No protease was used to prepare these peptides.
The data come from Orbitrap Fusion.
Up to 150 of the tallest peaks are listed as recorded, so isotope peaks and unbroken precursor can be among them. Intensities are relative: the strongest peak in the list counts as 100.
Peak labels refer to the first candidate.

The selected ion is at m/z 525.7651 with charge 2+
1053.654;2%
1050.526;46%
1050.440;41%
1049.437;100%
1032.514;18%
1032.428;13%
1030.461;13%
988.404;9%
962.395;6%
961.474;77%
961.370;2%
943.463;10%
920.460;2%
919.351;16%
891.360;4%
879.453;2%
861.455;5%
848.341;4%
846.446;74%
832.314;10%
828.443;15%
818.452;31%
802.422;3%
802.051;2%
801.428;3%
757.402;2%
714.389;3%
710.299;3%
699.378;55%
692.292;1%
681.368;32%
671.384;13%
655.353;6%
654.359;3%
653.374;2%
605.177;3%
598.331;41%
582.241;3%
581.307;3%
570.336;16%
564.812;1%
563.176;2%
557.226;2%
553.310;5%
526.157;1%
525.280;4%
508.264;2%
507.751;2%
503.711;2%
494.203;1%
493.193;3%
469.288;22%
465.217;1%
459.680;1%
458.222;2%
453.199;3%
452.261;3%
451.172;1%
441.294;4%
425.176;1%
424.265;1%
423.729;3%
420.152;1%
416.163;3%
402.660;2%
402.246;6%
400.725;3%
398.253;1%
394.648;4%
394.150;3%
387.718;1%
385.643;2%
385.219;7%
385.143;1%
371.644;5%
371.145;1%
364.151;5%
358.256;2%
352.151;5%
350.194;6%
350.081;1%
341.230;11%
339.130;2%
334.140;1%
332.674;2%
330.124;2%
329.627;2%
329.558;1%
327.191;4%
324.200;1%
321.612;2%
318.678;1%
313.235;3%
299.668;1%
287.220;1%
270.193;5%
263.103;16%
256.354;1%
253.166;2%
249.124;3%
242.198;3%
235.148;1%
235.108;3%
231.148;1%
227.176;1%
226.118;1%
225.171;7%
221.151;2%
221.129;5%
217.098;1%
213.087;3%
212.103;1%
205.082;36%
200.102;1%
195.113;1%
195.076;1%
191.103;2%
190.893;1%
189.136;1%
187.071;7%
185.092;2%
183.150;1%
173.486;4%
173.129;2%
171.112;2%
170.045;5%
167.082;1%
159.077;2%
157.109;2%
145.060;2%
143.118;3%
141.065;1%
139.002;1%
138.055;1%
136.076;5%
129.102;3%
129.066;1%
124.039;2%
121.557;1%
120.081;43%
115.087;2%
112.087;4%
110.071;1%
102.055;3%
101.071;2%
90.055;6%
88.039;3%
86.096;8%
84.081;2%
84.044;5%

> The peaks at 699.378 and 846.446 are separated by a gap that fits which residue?
A difference of 147.068 is observed; it matches phenylalanine (F), residue mass 147.068.

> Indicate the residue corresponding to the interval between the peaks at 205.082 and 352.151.
The gap is 147.069, which matches phenylalanine (F), residue mass 147.068.

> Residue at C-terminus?
Residue: alanine (A).

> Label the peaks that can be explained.
y1 +A: 90.055
y2 +D: 205.082
y3 +F: 352.151
y4 +T: 453.199
y5 +E: 582.241
y6 +Q: 710.299
b2 +RI: 270.193
b3 +A: 341.230
b4 +Q: 469.288
b4++: 235.148
b5 +E: 598.331
b5++: 299.668
b6 +T: 699.378
b6++: 350.194
b7 +F: 846.446
b7++: 423.729
b8 +D: 961.474
y2-H2O: 187.071
y3-H2O: 334.140
y6-H2O: 692.292
b2-NH3: 253.166
b3-NH3: 324.200
b4-NH3: 452.261
b5-NH3: 581.307
b6-H2O: 681.368
b7-H2O: 828.443
b8-H2O: 943.463
a2: 242.198
a3: 313.235
a4: 441.294
a5: 570.336
a6: 671.384
a7: 818.452
p: 1050.526
int(AQ): 200.102
int(TF-CO): 221.129
int(FD-CO): 235.108
int(TF): 249.124
int(FD): 263.103
int(TFD): 364.151
int(ETFD): 493.193
imm. E-H2O: 84.044
imm. L/I: 86.096
imm. D: 88.039
imm. Q: 101.071
imm. E: 102.055
imm. R-NH3: 112.087
imm. F: 120.081

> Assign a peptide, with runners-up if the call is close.
RIAQETFDA
Conf.: near certain
Competing matches: n/a

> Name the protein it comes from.
Armadillo repeat-containing protein 6 (ARMC6, Q6NXE6), residues 30 to 38.

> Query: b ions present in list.
b2, b3, b4, b5, b6, b7 and b8.

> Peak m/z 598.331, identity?
The signal at m/z 598.331 is annotated b5: the first 5 residues (RIAQE), charge 1+.